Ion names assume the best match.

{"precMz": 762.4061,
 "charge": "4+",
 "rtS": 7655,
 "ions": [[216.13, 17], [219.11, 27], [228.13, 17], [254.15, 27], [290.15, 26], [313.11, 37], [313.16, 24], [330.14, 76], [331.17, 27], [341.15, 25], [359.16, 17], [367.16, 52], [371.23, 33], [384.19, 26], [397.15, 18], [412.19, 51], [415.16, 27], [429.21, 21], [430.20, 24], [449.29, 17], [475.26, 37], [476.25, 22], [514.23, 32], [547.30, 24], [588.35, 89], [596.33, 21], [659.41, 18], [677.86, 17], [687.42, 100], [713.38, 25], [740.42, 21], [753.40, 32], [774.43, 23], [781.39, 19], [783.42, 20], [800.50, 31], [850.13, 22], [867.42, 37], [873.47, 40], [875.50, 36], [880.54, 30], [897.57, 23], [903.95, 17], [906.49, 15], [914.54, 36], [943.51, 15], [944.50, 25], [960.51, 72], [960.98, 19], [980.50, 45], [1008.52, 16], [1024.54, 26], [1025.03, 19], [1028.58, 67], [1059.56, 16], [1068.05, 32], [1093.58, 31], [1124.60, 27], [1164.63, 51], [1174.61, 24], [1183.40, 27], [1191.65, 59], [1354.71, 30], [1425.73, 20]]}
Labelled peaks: y2 = 290.15 | y3 = 475.26 | y4 = 588.35 | y5 = 687.42 | y6 = 800.50 | y7 = 914.54 | y8 = 1028.58 | y9 = 1191.65 | y9^2 = 596.33 | y10 = 1354.71 | y10^2 = 677.86 | y11 = 1425.73 | y11^2 = 713.38 | y14^2 = 903.95 | y16^2 = 1024.54 | y17^2 = 1068.05 | y18^2 = 1124.60 | y22^3 = 873.47 | y23^3 = 906.49 | b3 = 330.14 | b4 = 429.21 | y9-17 = 1174.61 | b3-17 = 313.11 | int. SK = 216.13 | int. QV = 228.13 | int. VASL = 371.23
Best match: SNQVASLVISKLSYMAYYNNLVLK(+57.02)DR
Match probability: 0.90
Theoretical neutral mass: 3045.5957 Da
Precursor mass error: -0.1 ppm
Intensity explained: 47%
Backbone bonds with an ion: 16 of 25
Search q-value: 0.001
Order taken from the database: S1-Q3, A5-V8, K11-L12, S13-M15, D25-R26

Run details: The sample was obtained from Nematostella vectensis. Enzyme: trypsin. Fragmentation was carried out by HCD, with Q Exactive as the instrument.